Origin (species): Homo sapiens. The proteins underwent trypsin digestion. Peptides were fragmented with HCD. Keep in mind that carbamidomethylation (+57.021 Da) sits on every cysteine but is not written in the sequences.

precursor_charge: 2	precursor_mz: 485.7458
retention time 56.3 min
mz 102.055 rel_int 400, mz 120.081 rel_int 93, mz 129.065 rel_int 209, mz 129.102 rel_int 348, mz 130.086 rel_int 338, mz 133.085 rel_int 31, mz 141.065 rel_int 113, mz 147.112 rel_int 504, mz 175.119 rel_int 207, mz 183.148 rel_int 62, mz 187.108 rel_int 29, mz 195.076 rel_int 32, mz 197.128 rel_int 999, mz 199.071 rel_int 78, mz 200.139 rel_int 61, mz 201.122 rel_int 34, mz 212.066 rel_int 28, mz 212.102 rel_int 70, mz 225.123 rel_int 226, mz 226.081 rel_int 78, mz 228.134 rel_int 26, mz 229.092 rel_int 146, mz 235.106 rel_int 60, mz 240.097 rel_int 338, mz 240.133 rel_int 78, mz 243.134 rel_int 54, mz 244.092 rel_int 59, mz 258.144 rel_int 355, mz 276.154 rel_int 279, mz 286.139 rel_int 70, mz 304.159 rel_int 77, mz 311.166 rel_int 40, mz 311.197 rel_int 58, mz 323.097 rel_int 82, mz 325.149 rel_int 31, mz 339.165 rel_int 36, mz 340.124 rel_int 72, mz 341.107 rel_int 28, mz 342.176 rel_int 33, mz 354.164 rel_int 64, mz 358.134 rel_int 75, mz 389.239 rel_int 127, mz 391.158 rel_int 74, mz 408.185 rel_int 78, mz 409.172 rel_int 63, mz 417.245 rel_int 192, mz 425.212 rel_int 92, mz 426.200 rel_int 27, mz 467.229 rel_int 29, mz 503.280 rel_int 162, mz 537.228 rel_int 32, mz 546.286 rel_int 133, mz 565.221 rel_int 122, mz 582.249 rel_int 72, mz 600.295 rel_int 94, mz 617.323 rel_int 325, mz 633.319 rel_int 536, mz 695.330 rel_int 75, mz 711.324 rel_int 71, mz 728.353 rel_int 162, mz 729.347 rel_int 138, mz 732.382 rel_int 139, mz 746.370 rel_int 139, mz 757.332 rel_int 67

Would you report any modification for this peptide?
Yes, namely cyclisation to pyroglutamate on the N-terminus.

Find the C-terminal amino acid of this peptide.
The residue is lysine (K).

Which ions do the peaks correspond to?
147.112 is y(1) +K; 276.154 is y(2) +E; 389.239 is y(3) +I; 503.280 is y(4) +N; 617.323 is y(5) +N; 746.370 is y(6) +E; 225.123 is b(2) +[Gln->pyro-Glu]-QL; 354.164 is b(3) +E; 582.249 is b(5) +NN; 695.330 is b(6) +I; 129.102 is y(1)-H2O; 130.086 is y(1)-NH3; 258.144 is y(2)-H2O; 600.295 is y(5)-NH3; 728.353 is y(6)-H2O; 565.221 is b(5)-NH3; 197.128 is a(2); 200.139 is internal NI-CO; 226.081 is internal EN-H2O; 228.134 is internal NI; 229.092 is internal NN; 243.134 is internal LE; 244.092 is internal EN; 340.124 is internal ENN-H2O; 342.176 is internal NNI; 358.134 is internal ENN; 102.055 is imm. E

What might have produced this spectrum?
  [Gln->pyro-Glu]-QLENNIEK 99%

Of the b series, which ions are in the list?
b2, b3, b5 and b6.